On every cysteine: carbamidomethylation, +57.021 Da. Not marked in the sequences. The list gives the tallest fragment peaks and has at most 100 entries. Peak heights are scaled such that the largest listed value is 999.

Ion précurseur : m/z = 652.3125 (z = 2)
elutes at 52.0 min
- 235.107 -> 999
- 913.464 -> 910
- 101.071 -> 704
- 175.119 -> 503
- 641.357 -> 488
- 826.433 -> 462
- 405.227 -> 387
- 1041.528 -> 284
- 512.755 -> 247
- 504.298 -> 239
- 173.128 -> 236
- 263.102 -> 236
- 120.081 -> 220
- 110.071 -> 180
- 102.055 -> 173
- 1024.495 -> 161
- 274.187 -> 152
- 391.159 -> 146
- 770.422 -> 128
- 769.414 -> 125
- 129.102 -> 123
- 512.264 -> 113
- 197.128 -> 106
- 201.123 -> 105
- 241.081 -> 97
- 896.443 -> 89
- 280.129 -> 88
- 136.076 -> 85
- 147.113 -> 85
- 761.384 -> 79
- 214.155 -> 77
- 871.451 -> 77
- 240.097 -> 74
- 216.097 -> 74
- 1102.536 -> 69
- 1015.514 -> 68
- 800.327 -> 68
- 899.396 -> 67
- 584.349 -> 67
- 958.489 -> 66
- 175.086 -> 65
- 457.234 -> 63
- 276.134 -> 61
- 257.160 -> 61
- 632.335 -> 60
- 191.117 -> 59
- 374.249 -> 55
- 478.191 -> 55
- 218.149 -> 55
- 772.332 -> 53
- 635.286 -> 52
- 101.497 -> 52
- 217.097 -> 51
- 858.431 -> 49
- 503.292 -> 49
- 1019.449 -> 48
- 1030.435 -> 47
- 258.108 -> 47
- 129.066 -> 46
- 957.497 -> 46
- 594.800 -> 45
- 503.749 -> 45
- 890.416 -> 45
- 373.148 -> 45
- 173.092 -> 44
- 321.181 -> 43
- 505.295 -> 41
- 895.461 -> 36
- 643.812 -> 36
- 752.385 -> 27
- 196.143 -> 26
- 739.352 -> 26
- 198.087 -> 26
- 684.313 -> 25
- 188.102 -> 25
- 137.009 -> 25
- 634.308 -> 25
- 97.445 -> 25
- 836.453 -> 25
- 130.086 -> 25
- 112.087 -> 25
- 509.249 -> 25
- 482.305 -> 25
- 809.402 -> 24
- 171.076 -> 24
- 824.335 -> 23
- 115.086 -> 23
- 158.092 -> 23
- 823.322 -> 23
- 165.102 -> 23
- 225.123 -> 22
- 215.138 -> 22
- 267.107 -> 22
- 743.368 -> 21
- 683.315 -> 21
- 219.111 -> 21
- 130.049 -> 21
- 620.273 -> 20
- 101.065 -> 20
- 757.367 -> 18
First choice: DFQSGQHVMVR (99%)
Mods: none; Monoisotopic mass: 1302.6139 Da; Precursor mass error: -2.7 ppm; Explained intensity: 69%; Backbone bonds with an ion: 10 of 10; Protein: Vesicle-fusing ATPase (Nsf, P46460); Protein positions: 28-38; Protein's organism: Mus musculus; Order not shown by the fragments: none
Peak labels: 101.071 (imm Q), 110.071 (imm H), 112.087 (imm R-NH3), 120.081 (imm F), 158.092 (y1-NH3), 175.119 (y1), 188.102 (internal QS-CO), 198.087 (internal QS-H2O), 216.097 (internal QS), 235.107 (a2), 257.160 (y2-NH3), 263.102 (b2), 274.187 (y2), 276.134 (internal FQ), 321.181 (y5(2+)), 373.148 (b3-H2O), 391.159 (b3), 405.227 (y3), 457.234 (y8(2+)), 478.191 (b4), 504.298 (y4), 512.264 (y9-H2O(2+)), 512.755 (y9-NH3(2+)), 594.800 (y10(2+)), 641.357 (y5), 752.385 (y6-NH3), 769.414 (y6), 772.332 (a7), 800.327 (b7), 809.402 (y7-NH3), 826.433 (y7), 895.461 (y8-H2O), 896.443 (y8-NH3), 899.396 (b8), 913.464 (y8), 1024.495 (y9-NH3), 1030.435 (b9), 1041.528 (y9)

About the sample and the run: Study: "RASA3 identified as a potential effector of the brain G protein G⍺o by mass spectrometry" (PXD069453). The origin of the sample is Mus musculus. Experimental condition: material: whole brain lysate immunoprecipitate; treatment: anti-Gαo IP, GDP; dose: 100 µM nucleotide; extract: gel plug in-gel tryptic digest. Proteins were digested with trypsin. Recorded with HCD fragmentation (instrument: Q Exactive Plus).